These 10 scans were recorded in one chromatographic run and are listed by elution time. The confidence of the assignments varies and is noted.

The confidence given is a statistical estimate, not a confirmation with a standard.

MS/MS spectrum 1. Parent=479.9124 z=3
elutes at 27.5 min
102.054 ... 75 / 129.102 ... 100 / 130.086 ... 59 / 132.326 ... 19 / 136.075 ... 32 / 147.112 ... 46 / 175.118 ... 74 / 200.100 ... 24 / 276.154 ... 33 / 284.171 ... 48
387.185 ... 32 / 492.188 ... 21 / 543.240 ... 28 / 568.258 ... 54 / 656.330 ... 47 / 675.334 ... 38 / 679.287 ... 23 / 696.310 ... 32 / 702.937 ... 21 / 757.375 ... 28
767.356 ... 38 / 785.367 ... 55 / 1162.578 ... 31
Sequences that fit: {"KKE(+14.02)E(+14.02)QAQYEEK": "likely, 75%", "KK(+14.02)E(+14.02)EQAQYEEK": "unlikely, 5%", "KK(+14.02)EE(+14.02)QAQYEEK": "unlikely, 5%"}
Protein: ATP synthase subunit e, mitochondrial (TIM11, P81449) | Residues: 32-42
Interpreted peaks (best match): Imm-E (102.054), b2++ (129.102), y1-NH3 (130.086), Imm-Y (136.075), y1 (147.112), internal QA (200.100), y2 (276.154), y3-H2O (387.185), y4 (568.258), y5-NH3 (679.287), y5 (696.310), y6 (767.356), b9 (1162.578)

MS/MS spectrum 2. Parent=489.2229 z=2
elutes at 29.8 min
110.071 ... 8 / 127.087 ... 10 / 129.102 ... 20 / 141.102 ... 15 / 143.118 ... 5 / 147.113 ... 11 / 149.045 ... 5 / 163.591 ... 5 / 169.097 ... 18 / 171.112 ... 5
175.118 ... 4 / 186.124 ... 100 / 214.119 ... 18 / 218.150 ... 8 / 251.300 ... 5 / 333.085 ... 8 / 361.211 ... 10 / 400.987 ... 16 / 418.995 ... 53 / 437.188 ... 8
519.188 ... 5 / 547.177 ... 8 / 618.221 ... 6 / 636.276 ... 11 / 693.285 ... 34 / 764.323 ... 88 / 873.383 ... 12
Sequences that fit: {"NVAGC(+57.02)DE(+14.02)AK": "probable, 85%", "NVAGC(+57.02)D(+14.02)EAK": "unlikely, 5%"}
Chemical formula: C38H64N12O16S | Protein: Mitochondrial inner membrane m-AAA protease component YTA10 (AFG3, P39925) | Residues: 289-297 | Order not shown by the fragments: N1-V2, C5-D6
Interpreted peaks (best match): y1-H2O (129.102), internal VA-CO (143.118), y1 (147.113), internal VA (171.112), a2 (186.124), b2 (214.119), y2 (218.150), internal GC(+57.02)D (333.085), y3 (361.211), y5 (636.276), y6 (693.285), y7 (764.323)

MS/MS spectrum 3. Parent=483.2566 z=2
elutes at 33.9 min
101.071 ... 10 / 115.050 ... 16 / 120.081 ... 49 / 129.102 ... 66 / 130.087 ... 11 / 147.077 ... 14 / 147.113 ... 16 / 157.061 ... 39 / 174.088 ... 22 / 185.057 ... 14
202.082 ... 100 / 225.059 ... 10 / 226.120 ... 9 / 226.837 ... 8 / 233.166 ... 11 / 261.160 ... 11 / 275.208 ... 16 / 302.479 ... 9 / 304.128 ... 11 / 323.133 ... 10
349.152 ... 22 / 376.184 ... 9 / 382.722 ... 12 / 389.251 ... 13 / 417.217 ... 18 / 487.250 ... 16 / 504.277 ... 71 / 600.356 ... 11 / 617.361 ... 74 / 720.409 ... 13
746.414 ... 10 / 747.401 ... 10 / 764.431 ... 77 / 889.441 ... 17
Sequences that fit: {"SNFIN(+0.98)NKK": "probable, 90%", "SNFINN(+0.98)KK": "unlikely, 5%"}
Chemical formula: C42H68N12O14 | Protein: Mitochondrial inner membrane protein OXA1 (OXA1, P39952) | Residues: 395-402 | Order not shown by the fragments: S1-N2
Interpreted peaks (best match): Imm-F (120.081), y1-H2O (129.102), y1-NH3 (130.087), y1 (147.113), a2 (174.088), b2-NH3 (185.057), b2 (202.082), internal FI-CO (233.166), internal FI (261.160), y2 (275.208), b3 (349.152), y6++ (382.722), y3 (389.251), y4-NH3 (487.250), y4 (504.277), y5 (617.361), y6-NH3 (747.401), y6 (764.431)

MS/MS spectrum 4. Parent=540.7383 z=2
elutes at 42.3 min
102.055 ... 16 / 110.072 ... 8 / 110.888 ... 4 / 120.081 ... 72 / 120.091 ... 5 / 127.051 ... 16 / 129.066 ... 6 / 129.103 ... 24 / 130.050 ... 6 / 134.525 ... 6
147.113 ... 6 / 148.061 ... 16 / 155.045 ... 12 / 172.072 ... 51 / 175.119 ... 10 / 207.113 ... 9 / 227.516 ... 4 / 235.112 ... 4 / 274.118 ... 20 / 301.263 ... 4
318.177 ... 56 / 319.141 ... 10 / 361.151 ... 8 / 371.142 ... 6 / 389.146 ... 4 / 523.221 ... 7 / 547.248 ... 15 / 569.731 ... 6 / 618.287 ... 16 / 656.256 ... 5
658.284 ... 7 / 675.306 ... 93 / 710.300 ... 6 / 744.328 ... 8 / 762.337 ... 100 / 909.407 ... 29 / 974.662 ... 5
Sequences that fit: {"GNFSGANDE(+14.02)R": "probable, 90%"}
Chemical formula: C43H65N15O18 | Protein: Mitochondrial inner membrane m-AAA protease component YTA12 (YTA12, P40341) | Residues: 459-468 | Order not shown by the fragments: G1-N2, N7-D8
Interpreted peaks: Imm-F (120.081), internal GA (129.066), b2-NH3 (155.045), b2 (172.072), y1 (175.119), y2 (318.177), b3 (319.141), b4-NH3 (389.146), y4 (547.248), y5 (618.287), y6-NH3 (658.284), y6 (675.306), y7-H2O (744.328), y7 (762.337), y8 (909.407)

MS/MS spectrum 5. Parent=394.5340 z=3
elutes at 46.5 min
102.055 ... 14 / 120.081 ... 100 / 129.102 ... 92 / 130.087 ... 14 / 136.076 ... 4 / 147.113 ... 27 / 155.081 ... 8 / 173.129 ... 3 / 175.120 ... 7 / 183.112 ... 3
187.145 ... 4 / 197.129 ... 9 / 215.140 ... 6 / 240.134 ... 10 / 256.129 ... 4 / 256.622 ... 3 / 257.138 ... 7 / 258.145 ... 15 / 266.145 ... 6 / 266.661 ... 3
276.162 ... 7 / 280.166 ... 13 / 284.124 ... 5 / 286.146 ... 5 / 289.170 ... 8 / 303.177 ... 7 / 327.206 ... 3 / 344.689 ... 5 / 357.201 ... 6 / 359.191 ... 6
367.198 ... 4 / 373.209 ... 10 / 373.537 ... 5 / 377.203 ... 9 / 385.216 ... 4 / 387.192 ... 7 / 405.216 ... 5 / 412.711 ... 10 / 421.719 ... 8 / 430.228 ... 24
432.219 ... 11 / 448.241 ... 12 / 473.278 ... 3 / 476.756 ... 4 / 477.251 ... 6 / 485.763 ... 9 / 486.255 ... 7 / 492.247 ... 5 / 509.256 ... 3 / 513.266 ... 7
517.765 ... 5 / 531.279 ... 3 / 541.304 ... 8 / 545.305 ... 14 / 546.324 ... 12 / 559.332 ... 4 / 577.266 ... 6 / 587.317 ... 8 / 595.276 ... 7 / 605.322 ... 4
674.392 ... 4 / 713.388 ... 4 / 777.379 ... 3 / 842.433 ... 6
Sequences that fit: {"FKESLM(+15.99)ATE(-18.01)K": "possible, 50%", "FKES(-18.01)LM(+15.99)ATEK": "unlikely, 20%", "FKESLM(+15.99)AT(-18.01)EK": "unlikely, 15%"}
Protein: Cytochrome c oxidase subunit 13, mitochondrial (COX13, P32799) | Residues: 33-42
Interpreted peaks (best match): Imm-E (102.055), Imm-F (120.081), y1-H2O (129.102), y1-NH3 (130.087), y1 (147.113), y2-H2O (240.134), y2 (258.145), internal ATE(-18.01) (284.124), y3 (359.191), b3 (405.216), y4 (430.228), y9-CH4SO++ (485.763), b4 (492.247), y9-NH3++ (509.256), y5-CH4SO (513.266), y9++ (517.765), y5 (577.266), b5-H2O (587.317), b5 (605.322), y7 (777.379)

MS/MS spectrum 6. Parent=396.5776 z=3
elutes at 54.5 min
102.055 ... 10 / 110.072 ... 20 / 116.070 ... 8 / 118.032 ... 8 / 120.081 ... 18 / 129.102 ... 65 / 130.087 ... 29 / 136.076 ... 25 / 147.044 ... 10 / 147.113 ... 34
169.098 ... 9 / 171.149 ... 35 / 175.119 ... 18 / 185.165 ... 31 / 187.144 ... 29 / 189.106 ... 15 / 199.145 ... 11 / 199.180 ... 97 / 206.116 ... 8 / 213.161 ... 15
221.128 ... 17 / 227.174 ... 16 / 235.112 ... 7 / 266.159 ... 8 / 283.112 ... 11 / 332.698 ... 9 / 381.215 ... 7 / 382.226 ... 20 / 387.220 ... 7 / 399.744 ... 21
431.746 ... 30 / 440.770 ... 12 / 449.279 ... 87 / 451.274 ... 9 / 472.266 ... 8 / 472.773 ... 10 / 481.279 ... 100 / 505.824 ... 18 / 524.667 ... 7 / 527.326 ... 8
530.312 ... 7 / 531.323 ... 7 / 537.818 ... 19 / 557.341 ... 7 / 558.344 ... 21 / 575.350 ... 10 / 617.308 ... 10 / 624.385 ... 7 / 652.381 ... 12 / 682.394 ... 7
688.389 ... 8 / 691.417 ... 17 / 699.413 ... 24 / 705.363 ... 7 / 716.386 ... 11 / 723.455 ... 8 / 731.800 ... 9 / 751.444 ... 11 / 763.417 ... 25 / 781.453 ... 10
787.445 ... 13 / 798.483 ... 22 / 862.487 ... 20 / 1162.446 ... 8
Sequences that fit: {"LIVVNK(+57.02)SMVK": "possible, 55%", "LIVVNKSM(+57.02)VK": "unlikely, 20%"}
Interpreted peaks (best match): y1-H2O (129.102), y1-NH3 (130.087), y1 (147.113), a2 (199.180), b2 (227.174), y7++ (431.746), y8-H2O++ (472.266), y8-NH3++ (472.773), y8++ (481.279), y9++ (537.818), y6 (763.417), y7 (862.487)

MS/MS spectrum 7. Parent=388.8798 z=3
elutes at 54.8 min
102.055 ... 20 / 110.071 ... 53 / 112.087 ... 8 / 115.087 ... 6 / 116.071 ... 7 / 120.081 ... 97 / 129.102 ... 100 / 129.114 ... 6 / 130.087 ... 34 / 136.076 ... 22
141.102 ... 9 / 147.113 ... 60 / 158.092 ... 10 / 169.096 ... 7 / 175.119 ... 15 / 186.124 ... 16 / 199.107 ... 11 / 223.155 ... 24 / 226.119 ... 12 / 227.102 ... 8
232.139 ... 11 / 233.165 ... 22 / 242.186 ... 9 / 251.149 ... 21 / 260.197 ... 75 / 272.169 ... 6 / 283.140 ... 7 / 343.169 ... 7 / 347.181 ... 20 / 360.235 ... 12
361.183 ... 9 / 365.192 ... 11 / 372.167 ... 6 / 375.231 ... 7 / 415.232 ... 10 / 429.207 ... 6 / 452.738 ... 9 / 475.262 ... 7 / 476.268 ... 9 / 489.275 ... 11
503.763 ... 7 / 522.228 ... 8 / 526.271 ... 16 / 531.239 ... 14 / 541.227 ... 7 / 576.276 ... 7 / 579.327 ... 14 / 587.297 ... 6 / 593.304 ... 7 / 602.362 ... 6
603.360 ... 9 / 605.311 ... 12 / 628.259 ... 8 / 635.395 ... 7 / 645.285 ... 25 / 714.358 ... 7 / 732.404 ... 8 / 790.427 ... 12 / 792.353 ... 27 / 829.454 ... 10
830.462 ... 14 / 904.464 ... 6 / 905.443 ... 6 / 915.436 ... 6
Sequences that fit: {"LFNK(+57.02)ETDIK": "likely, 75%"}
Interpreted peaks: Imm-E (102.055), Imm-F (120.081), y1-H2O (129.102), y1-NH3 (130.087), y1 (147.113), a2 (233.165), y2-H2O (242.186), y2 (260.197), y3 (375.231), internal NK(+57.02)E (429.207), y7++ (452.738), y4 (476.268), y8++ (526.271), internal K(+57.02)ETD (531.239), internal FNK(+57.02)E (576.276), y5-H2O (587.297), y5 (605.311), y6 (790.427), y7 (904.464), b7 (905.443)

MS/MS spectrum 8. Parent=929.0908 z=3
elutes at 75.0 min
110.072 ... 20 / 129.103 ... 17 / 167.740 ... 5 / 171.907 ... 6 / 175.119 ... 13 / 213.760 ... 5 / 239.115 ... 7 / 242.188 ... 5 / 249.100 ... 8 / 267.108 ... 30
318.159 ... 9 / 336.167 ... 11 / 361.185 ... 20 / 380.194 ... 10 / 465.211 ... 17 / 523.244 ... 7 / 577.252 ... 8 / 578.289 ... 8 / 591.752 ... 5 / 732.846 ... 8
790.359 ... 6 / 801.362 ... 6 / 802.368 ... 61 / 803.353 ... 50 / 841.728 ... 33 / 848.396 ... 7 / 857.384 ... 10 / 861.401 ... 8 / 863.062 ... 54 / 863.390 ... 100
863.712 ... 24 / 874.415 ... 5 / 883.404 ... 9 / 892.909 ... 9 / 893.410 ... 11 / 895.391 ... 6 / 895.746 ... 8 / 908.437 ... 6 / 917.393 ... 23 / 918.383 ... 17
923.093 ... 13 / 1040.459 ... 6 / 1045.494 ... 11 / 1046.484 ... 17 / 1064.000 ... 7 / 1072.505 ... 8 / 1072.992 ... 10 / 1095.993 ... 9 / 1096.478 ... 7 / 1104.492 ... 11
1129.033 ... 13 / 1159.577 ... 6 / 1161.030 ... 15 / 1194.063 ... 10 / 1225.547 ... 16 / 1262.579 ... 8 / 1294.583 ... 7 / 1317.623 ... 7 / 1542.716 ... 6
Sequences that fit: {"TPHEIQEANSVDM(+15.99)SALKDPQ(+0.98)TDADR": "probable, 90%"}
Chemical formula: C113H181N33O47S | Protein: Cytochrome b-c1 complex subunit Rieske, mitochondrial (RIP1, P08067) | Residues: 122-146 | Order not shown by the fragments: T1-P2, E7-N9, S10-V11, S14-A15, P19-Q20, T21-D22, A23-D24
Interpreted peaks: Imm-H (110.072), y1 (175.119), b3-H2O (318.159), b3 (336.167), y3 (361.185), internal HEI (380.194), b4 (465.211), y5 (577.252), b5 (578.289), y13++ (732.846), y14++ (790.359), y7 (803.353), b16-H2O++ (861.401), y23+++ (863.062), y23+++ isotope (863.390), y16++ (883.404), y8 (918.383), precursor-H2O+++ (923.093), y19++ (1040.459), y9 (1046.484), b20-H2O++ (1095.993), b20-NH3++ (1096.478), y20++ (1104.492), y21-CH4SO++ (1129.033), y10 (1159.577), y21++ (1161.030), y22++ (1225.547), y12 (1317.623)

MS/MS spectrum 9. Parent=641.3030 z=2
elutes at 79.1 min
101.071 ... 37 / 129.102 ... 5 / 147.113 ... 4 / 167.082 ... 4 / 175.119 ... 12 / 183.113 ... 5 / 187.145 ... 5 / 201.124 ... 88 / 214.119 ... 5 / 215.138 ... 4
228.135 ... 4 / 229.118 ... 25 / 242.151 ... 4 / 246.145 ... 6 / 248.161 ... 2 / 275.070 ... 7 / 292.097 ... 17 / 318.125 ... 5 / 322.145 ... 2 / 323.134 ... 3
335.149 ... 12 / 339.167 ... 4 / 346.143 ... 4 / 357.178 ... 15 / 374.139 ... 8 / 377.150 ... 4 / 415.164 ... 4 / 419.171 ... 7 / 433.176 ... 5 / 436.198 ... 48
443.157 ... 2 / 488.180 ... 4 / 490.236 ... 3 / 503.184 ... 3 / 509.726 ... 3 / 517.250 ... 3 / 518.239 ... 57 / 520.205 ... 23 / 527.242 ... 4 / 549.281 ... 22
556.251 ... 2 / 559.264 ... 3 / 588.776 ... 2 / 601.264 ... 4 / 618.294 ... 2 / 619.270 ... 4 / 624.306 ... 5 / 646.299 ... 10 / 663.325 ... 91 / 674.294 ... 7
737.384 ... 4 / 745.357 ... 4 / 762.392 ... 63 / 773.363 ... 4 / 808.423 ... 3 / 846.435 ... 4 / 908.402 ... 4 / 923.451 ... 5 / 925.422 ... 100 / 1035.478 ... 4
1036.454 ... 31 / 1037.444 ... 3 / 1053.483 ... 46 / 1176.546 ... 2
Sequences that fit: {"DLQM(+31.99)VNITC(+57.02)R": "probable, 90%"}
Chemical formula: C50H88N16O19S2 | Protein: Prohibitin-2 (PHB2, P50085) | Residues: 115-124 | Order not shown by the fragments: D1-L2
Interpreted peaks: Imm-Q (101.071), y1 (175.119), internal IT-CO (187.145), a2 (201.124), internal VN (214.119), internal IT (215.138), internal NI (228.135), b2 (229.118), internal LQ (242.151), internal QM(+31.99) (292.097), y2-NH3 (318.125), y2 (335.149), b3-H2O (339.167), b3 (357.178), internal M(+31.99)VN (377.150), y3-NH3 (419.171), y3 (436.198), internal M(+31.99)VNI (490.236), b4-NH3 (503.184), y8-H2O++ (518.239), b4 (520.205), y8++ (527.242), y4 (549.281), b5-H2O (601.264), b5 (619.270), y5-NH3 (646.299), y5 (663.325), y6 (762.392), y7-NH3 (908.402), y7 (925.422), y8-H2O (1035.478), y8-NH3 (1036.454), y8 (1053.483)

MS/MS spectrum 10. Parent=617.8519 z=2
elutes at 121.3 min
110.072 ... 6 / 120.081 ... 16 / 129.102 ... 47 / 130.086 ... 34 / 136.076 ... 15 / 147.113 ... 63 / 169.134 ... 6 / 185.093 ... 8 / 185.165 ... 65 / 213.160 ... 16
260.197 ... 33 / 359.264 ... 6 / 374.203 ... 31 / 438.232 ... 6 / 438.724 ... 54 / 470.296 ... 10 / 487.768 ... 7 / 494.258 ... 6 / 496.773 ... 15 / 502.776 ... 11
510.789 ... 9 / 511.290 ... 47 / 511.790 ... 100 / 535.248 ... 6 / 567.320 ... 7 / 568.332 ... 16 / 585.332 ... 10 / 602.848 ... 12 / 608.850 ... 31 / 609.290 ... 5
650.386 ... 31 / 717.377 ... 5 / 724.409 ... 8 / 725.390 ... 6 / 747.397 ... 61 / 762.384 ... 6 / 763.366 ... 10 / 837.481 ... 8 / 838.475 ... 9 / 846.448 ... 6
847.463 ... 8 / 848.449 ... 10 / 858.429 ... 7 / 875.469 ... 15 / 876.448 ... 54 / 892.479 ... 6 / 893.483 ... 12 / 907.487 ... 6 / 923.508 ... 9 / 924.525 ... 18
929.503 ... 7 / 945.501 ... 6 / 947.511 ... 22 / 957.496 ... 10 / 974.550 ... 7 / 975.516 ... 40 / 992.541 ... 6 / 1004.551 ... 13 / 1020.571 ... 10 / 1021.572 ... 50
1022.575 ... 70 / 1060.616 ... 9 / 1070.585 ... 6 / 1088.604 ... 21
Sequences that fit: {"VLPSIVNEVLK plus an aluminium ion in place of three protons (+23.958 Da), site not determined": "probable, 90%"}
Protein: Prohibitin-2 (PHB2, P50085) | Residues: 149-159
Interpreted peaks: y1-H2O (129.102), y1-NH3 (130.086), y1 (147.113), a2 (185.165), b2 (213.160), y2 (260.197), y3 (359.264), y4-H2O (494.258), y9-H2O++ (502.776), internal PSIVN (511.290), y9++ (511.790), y10++ (568.332), precursor-H2O++ (608.850), y5-NH3 (609.290), y6 (725.390), y7 (838.475), a8 (848.449), b8-H2O (858.429), b8 (876.448), y8-H2O (907.487), b9-H2O (957.496), b9 (975.516), y9-H2O (1004.551), b10-H2O (1070.585), b10 (1088.604)

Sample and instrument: The sample material stems from Saccharomyces cerevisiae. Sample details: material: mitochondria. Proteins were proteolysed with trypsin. The mass spectrometer used for acquisition was Orbitrap Exploris 480.